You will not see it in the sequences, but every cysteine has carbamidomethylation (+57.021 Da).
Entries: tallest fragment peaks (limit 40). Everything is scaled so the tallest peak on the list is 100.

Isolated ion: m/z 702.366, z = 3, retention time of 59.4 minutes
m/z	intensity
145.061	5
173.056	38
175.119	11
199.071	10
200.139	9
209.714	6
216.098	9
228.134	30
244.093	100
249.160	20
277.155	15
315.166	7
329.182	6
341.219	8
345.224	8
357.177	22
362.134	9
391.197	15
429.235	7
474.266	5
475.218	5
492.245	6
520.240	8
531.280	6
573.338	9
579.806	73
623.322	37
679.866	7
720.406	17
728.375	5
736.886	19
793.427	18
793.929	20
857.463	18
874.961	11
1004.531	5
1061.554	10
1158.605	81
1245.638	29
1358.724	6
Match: DGALYLNLSPGFHFVEAVR
Posterior probability: 99%
Chemical formula: C98H145N25O27; Matched intensity: 96%; Cleavages seen: 16 of 18; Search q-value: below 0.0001; Species: Cupriavidus necator; Observed mass: 2104.076 Da; Stretches of unproven order: D1-G2, A17-V18
Fragment assignments: 175.119 = y1+ +R; 345.224 = y3+ +AV; 474.266 = y4+ +E; 573.338 = y5+ +V; 720.406 = y6+ +F; 857.463 = y7+ +H; 429.235 = y7++; 1004.531 = y8+ +F; 1061.554 = y9+ +G; 531.280 = y9++; 1158.605 = y10+ +P; 579.806 = y10++; 1245.638 = y11+ +S; 623.322 = y11++; 1358.724 = y12+ +L; 679.866 = y12++; 736.886 = y13++ +N; 793.427 = y14++ +L; 874.961 = y15++ +Y; 173.056 = b2+ +DG; 244.093 = b3+ +A; 357.177 = b4+ +L; 520.240 = b5+ +Y; 728.375 = y13-NH3++; 145.061 = a2+; 216.098 = a3+; 329.182 = a4+; 492.245 = a5+; 200.139 = int(LN-CO); 228.134 = int(LN); 249.160 = int(LY-CO); 277.155 = int(LY); 315.166 = int(NLS); 341.219 = int(LNL); 391.197 = int(YLN); 793.929 = y14++ M+1

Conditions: Origin (species): Cupriavidus necator H16. Sample details: strain: H16 (DSM 428); genome: GCA_000009285.2; material: whole cells; setting: chemostat steady state; medium: minimal medium, ammonium limitation (fructose carbon source); dilution rate: 0.20 per hour. The digestion used trypsin. Tandem mass spectra were obtained on Q Exactive HF by means of HCD fragmentation.